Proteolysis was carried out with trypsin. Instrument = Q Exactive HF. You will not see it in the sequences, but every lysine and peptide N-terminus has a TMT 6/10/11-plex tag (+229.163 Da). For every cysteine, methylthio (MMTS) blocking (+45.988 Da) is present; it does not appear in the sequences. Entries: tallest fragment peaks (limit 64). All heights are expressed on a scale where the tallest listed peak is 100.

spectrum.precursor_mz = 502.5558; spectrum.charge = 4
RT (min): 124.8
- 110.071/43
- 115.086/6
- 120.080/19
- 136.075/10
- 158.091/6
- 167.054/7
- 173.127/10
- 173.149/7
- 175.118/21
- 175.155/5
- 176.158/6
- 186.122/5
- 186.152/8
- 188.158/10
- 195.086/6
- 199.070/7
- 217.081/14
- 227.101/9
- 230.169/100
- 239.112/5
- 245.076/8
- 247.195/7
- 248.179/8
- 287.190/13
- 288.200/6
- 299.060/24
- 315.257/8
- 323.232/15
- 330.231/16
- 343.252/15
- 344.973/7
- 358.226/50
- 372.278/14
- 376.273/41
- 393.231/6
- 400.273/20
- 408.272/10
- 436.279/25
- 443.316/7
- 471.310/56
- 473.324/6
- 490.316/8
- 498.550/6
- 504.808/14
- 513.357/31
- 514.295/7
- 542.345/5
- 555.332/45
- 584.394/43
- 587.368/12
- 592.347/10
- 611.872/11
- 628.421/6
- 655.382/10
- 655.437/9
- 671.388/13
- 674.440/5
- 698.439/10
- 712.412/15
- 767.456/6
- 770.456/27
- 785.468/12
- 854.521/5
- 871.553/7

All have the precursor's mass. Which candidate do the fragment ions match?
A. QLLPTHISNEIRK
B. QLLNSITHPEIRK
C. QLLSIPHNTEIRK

(B)
Per candidate, the matched b and y ions number 6 for A, 13 for B and 6 for C.

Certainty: 0.99
Ion assignments: imm H at 110.071 | int PE at 227.101 | intact tag at 230.169 | int TH at 239.112 | y3++ at 323.232 | a1+ at 330.231 | b1+ at 358.226 | y1+ at 376.273 | y5++ at 436.279 | a2+ at 443.316 | b2+ at 471.310 | y6++ at 504.808 | y7++ at 555.332 | b3+ at 584.394 | y8++ at 611.872 | b4+ at 698.439 | y10++ at 712.412 | b5-H2O+ at 767.456 | b5+ at 785.468 | y5-NH3+ at 854.521 | y5+ at 871.553